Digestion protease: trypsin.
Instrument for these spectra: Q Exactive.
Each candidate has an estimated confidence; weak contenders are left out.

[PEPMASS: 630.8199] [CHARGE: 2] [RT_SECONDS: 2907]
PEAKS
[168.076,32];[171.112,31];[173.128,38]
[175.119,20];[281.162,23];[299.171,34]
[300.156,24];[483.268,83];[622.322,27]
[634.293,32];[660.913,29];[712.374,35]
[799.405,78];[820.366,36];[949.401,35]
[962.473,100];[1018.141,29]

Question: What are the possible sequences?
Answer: QGLYSTQPNPR
P(correct): 99%

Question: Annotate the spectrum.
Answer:
y8: 962.473
y4: 483.268
y7: 799.405
y6: 712.374
b3: 299.171
b2-H2O: 168.076
GL internal: 171.112
b3-H2O: 281.162
y1: 175.119